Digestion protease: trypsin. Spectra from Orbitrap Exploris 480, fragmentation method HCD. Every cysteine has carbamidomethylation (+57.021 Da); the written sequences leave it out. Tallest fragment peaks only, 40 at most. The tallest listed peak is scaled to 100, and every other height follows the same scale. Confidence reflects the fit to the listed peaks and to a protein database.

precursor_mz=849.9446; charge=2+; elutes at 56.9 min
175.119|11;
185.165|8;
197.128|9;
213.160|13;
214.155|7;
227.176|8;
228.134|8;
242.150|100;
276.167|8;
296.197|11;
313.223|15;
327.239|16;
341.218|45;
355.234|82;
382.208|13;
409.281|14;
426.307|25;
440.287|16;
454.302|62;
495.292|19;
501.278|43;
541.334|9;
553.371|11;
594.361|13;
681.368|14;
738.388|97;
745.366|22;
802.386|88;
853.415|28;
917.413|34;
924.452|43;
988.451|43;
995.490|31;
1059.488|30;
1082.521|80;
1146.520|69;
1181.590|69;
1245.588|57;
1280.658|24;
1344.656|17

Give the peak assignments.
| m/z | ion |
|---|---|
| 175.119 | y1 |
| 185.165 | internal-LV-CO |
| 213.160 | internal-LV |
| 214.155 | a3 |
| 227.176 | internal-IL |
| 242.150 | b3 |
| 276.167 | y2 |
| 327.239 | a4 |
| 355.234 | b4 |
| 426.307 | a5 |
| 454.302 | b5 |
| 501.278 | y4 |
| 553.371 | b6 |
| 681.368 | y6-CH4SO |
| 738.388 | y7-CH4SO |
| 745.366 | y6 |
| 802.386 | y7 |
| 853.415 | y8-CH4SO |
| 917.413 | y8 |
| 924.452 | y9-CH4SO |
| 988.451 | y9 |
| 995.490 | y10-CH4SO |
| 1059.488 | y10 |
| 1082.521 | y11-CH4SO |
| 1146.520 | y11 |
| 1181.590 | y12-CH4SO |
| 1245.588 | y12 |
| 1280.658 | y13-CH4SO |
| 1344.656 | y13 |

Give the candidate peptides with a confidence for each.
GAILVVSAADGPM[Oxidation]PQTR (98%)

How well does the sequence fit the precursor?
theoretical_mz=849.9458; error=-1.4 ppm.